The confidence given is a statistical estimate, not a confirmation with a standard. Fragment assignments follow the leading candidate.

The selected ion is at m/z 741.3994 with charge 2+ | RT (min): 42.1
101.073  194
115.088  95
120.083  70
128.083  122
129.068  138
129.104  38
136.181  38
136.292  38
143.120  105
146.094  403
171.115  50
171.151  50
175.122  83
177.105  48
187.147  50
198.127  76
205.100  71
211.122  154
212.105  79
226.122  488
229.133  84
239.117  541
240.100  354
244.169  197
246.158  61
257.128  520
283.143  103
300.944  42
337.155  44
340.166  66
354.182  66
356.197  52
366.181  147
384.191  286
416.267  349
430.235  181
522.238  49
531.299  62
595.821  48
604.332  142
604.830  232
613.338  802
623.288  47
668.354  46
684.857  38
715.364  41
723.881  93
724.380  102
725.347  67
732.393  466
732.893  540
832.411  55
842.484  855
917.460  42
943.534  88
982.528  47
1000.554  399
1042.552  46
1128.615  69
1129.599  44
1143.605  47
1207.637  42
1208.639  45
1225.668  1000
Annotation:
101.07  a1
143.12  internal GL-CO
171.12  internal GL
175.12  y1
198.13  internal QP-CO
226.12  internal QP
229.13  a2
239.12  b2-H2O
240.10  b2-NH3
246.16  y2
257.13  b2
283.14  internal PQG
337.16  b3-NH3
354.18  b3
384.19  internal PQGT
416.27  y4
522.24  b5-NH3
531.30  y5
604.33  y12-H2O^2
604.83  y12-NH3^2
613.34  y12^2
623.29  b6-NH3
732.39  prec-H2O^2
732.89  prec-H2O^2 iso1
842.48  y8
943.53  y9
1000.55  y10
1128.62  y11
1208.64  y12-NH3
1225.67  y12
Proposed sequence: QQPQGTPTLDGLAR
Chance of being right: 99%
Modified residues: none
Calculated mass: 1480.7634 Da
Mass error: +14.1 ppm
Bond coverage: 9 of 13
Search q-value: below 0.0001
Protein: ATP-dependent Clp protease ATP-binding subunit (C122C_0264, A0A9Q3SW81)
Protein positions: 160-173
Taxon: Leuconostoc gasicomitatum
Stretches of unproven order: P7-L9, G11-L12

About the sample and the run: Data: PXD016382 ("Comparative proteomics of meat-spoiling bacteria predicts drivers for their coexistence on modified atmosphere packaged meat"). Protease: trypsin. Tandem mass spectra were obtained on Q Exactive HF-X by means of HCD fragmentation.